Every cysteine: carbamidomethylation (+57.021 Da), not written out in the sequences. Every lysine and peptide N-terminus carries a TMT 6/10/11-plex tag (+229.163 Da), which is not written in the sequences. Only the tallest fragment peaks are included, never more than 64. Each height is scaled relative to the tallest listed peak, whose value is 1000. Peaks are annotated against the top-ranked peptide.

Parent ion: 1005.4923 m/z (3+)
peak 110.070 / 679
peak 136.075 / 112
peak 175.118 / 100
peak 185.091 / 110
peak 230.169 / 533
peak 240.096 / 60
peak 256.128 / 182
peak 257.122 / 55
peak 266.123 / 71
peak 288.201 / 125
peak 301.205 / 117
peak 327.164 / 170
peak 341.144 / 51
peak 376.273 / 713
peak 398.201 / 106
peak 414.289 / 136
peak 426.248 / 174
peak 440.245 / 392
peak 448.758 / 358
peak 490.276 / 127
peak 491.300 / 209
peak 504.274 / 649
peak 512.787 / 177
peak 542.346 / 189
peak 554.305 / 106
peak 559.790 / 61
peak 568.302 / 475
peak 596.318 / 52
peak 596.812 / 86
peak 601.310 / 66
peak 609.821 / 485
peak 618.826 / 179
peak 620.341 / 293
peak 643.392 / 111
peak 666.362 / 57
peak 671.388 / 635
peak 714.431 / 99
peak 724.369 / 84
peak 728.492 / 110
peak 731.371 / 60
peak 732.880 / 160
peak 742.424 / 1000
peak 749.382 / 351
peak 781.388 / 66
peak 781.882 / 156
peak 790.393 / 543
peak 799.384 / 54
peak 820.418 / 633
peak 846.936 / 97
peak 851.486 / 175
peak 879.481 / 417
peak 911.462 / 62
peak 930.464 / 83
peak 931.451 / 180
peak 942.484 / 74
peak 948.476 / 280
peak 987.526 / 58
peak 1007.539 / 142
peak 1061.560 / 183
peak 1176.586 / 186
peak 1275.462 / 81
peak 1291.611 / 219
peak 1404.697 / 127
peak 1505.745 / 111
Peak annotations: imm. H at 110.070, whole tag at 230.169, int QQ at 257.122, int HQ at 266.123, b1+ at 301.205, b2+ at 414.289, b6++ at 440.245, b7++ at 504.274, b3+ at 542.346, b8-NH3++ at 559.790, b8++ at 568.302, b9-H2O++ at 609.821, b9++ at 618.826, a4+ at 643.392, b10-H2O++ at 666.362, b4+ at 671.388, a5+ at 714.431, b11-NH3++ at 724.369, int EEDK at 731.371, b11++ at 732.880, b5+ at 742.424, b12-H2O++ at 781.388, b12-NH3++ at 781.882, b12++ at 790.393, b13++ at 846.936, a6+ at 851.486, b6+ at 879.481, y14-H2O++ at 931.451, b7+ at 1007.539
Putative peptide: ALQEAHQQTLDDLQMEEDKVNT, probability 90%
Modified residues: only the fixed ones
Precursor neutral mass: 3013.455 Da
Termini: one end was not made by the enzyme
Order taken from the database: L10-D11, Q14-T22

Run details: The proteins were cleaved with trypsin. Spectra were acquired by HCD fragmentation.